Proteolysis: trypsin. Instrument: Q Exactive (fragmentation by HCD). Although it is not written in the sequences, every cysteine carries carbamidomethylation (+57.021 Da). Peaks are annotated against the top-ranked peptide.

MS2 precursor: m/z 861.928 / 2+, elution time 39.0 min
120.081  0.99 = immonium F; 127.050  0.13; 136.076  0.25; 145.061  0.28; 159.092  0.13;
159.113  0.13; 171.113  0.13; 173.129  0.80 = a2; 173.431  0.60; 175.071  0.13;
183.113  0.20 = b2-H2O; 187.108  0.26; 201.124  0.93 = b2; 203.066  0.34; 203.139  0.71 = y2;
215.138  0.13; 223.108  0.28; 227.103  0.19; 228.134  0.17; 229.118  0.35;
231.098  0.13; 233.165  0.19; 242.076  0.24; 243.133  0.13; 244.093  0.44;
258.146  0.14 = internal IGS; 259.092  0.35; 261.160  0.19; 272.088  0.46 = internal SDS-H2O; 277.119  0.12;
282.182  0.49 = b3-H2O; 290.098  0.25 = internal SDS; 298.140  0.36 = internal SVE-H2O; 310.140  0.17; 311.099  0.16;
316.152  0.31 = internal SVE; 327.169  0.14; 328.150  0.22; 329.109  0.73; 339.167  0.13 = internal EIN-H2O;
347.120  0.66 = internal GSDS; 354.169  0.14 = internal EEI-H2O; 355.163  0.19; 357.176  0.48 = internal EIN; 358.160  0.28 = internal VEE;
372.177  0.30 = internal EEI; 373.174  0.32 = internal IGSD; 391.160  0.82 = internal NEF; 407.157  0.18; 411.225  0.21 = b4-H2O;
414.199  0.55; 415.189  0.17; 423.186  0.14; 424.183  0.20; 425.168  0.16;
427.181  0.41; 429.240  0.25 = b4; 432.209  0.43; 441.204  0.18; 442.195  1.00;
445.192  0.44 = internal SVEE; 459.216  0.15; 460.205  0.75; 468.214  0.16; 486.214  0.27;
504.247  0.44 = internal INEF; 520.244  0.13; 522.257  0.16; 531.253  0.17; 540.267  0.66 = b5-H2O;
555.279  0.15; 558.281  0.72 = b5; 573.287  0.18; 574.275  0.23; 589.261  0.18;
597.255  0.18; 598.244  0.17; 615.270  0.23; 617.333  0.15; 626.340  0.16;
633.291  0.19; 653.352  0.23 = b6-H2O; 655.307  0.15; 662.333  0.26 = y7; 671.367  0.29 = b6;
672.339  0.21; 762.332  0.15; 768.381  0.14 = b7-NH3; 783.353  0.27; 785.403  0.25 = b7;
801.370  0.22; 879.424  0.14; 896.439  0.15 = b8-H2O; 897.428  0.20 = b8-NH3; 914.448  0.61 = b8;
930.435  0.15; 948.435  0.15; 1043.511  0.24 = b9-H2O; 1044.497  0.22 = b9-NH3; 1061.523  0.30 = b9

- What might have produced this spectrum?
  LSVEEINEFIGSDSLA
Confidence: 0.99

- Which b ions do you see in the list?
  b2, b4, b5, b6, b7, b8 and b9.